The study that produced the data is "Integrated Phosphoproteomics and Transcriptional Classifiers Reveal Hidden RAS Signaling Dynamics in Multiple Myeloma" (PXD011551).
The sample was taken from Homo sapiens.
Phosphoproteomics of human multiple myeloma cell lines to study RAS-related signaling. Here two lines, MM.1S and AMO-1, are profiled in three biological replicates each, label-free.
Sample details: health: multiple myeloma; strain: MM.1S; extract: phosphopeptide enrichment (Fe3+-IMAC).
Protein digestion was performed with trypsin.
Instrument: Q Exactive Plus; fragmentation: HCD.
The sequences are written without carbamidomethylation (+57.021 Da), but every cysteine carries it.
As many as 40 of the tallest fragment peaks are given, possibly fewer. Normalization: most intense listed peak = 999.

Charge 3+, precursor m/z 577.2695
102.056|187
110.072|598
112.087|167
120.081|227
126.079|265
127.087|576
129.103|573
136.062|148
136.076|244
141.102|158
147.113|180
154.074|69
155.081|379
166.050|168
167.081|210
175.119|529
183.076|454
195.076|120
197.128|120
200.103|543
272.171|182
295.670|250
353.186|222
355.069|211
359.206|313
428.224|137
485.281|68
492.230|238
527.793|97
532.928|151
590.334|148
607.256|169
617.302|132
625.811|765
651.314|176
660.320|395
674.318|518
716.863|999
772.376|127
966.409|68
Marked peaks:
y1+	175.119
y5+	590.334
y5++	295.670
y6++	353.186
y8++	492.230
y11++	625.811
b2+	200.103
y11-NH3++	617.302
y12-H3PO4++	660.320
y13-H3PO4++	716.863
b2-NH3+	183.076
internal PG-CO	127.087
internal PG	155.081
immonium R-NH3	112.087
immonium Y	136.076
Suggested sequence: AQLS(ph)PGIYDDTSARR
Confidence in the match: 99%
Not ruled out: none close
Modified residues: phosphorylation on S4; Molecular formula: C69H113N22O28P; Monoisotopic mass: 1728.7832 Da; Precursor mass error: +2.0 ppm; Intensity explained: 54%; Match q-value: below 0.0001